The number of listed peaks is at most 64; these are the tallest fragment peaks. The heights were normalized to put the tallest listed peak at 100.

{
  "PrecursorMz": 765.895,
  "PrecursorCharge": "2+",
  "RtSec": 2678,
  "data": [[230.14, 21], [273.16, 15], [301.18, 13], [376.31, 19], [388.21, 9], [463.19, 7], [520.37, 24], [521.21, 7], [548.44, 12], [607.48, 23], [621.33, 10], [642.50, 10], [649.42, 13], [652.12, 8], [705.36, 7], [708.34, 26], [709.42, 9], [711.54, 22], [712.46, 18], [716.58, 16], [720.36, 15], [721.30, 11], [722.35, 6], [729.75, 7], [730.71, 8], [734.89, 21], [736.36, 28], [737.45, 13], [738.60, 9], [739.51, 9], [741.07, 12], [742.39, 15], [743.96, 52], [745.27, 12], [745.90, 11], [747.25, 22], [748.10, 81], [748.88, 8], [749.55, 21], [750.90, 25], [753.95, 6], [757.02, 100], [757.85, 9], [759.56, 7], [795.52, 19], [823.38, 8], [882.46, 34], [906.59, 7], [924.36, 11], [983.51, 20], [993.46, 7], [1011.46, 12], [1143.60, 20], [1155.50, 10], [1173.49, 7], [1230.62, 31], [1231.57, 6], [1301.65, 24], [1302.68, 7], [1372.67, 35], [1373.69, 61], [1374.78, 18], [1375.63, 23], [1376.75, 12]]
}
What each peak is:
y1	376.31
y2	463.19
y3	520.37
y4	607.48
y5	708.34
y6	795.52
y7	882.46
y8	983.51
y9	1143.60
y10	1230.62
b1	301.18
b2	388.21
b3	548.44
b4	649.42
b5	736.36
b6	823.38
b7	924.36
b8	1011.46
b10	1155.50
b7-H2O	906.59
b8-H2O	993.46
a1	273.16
a4	621.33
p-H2O 2+	757.02
y3 iso1	521.21
y5 iso1	709.42
b5 iso1	737.45
y10 iso1	1231.57
Top candidate: (tmt)-ASC(cam)TSSTSGSK(tmt)
Probability correct: 0.99
Alternatives: n/a
Chemical formula: C55[13C]8H109N15[15N]2O24S
Monoisotopic mass: 1529.7761 Da
Matched intensity: 44%
Bond coverage: 10 of 10
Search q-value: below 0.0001
Species: Homo sapiens
Observed mass: 1529.775 Da
Residues the ladder does not order: none

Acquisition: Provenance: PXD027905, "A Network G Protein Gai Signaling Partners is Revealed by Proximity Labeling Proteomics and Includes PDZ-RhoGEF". Sampled organism(s): Homo sapiens. Cleavage enzyme: trypsin. The peptide ions were fragmented by CID; the mass spectrometer was Orbitrap Fusion. The fragment scans are low resolution (about ±0.5 m/z).